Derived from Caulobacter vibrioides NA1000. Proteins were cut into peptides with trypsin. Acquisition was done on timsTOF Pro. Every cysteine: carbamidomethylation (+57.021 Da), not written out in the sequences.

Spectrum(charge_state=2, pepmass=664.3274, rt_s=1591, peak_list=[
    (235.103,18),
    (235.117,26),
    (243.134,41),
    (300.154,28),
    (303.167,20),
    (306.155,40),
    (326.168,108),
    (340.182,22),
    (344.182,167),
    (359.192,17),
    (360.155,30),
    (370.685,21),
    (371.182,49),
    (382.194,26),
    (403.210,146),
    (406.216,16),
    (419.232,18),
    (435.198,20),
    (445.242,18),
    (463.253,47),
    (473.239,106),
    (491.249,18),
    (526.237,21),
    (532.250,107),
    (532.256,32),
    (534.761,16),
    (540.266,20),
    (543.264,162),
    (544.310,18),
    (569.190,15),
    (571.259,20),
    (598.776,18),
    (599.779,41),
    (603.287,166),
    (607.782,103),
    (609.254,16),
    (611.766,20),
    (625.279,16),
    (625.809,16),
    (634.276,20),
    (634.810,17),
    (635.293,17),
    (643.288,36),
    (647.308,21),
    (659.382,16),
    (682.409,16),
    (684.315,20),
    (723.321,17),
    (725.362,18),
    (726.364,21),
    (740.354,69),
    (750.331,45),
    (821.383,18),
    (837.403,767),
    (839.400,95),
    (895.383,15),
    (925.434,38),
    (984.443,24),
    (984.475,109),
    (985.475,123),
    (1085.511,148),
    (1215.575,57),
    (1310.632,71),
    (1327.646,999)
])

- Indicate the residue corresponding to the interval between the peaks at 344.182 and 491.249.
  With a residue mass of 147.068, phenylalanine (F) matches the gap of 147.067.

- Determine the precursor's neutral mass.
  (m/z − 1.00728) × 2 = 1326.640 Da.

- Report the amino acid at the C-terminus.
  Arginine, written R.

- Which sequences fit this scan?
  IETFPHAEPMR
Probability correct: 99%

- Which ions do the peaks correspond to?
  {"y2": 306.155, "y3": 403.210, "y4": 532.256, "y5": 603.287, "y6": 740.354, "y6^2": 370.685, "y7": 837.403, "y8": 984.475, "y9": 1085.511, "y9^2": 543.264, "y10^2": 607.782, "b2": 243.134, "b3": 344.182, "b4": 491.249, "b6": 725.362, "b8": 925.434, "y6-17": 723.321, "y10-18^2": 598.776, "b3-18": 326.168, "b4-18": 473.239, "a4": 463.253, "p": 1327.646, "int. PH": 235.117, "int. PHAE": 435.198, "int. PHAEP": 532.250, "y8+i": 985.475}

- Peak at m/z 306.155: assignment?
  m/z 306.155, ion y2, the last 2 residues (MR), charge 1+.

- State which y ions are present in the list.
  y2, y3, y4, y5, y6, y7, y8, y9 and y10.